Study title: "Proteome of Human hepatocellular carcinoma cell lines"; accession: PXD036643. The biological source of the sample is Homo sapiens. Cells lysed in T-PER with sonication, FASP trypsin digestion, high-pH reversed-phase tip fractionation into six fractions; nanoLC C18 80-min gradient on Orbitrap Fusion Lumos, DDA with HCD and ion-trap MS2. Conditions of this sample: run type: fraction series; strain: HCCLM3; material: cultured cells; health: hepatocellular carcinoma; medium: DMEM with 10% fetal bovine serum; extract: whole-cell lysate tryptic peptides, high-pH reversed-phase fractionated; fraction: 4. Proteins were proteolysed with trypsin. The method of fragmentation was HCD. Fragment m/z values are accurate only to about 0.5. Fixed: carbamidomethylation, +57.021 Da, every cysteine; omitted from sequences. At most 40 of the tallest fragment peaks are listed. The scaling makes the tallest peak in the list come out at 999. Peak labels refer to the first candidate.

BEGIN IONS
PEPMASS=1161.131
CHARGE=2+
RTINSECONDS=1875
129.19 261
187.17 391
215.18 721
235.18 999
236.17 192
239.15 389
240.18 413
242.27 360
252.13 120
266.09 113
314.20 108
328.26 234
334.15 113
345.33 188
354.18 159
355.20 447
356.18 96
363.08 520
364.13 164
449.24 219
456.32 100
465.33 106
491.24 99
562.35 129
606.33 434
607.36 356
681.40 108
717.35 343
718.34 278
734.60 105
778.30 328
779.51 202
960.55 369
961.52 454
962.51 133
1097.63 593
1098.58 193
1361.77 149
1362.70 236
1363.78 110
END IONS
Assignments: b2 (215.18); y3-17 (355.20); y5 (606.33); a2 (187.17); y8 (960.55); y1-18 (129.19); b3 (328.26); y3-18 (354.18); b12 (1361.77); b6 (681.40); y6 (734.60); b4 (456.32); y4-18 (491.24); y3-17 isotope (356.18)
Possible peptides:
* TLLQKPHVDITDPEKPHQPK, probability 0.90
Chemical formula: C104H169N29O31; Theoretical neutral mass: 2320.2539 Da; Bond coverage: 7 of 19; Taxon: Homo sapiens; Observed mass: 2320.247 Da; Stretches of unproven order: T1-L2, K5-P6, H7-D12, P13-E14, P16-K20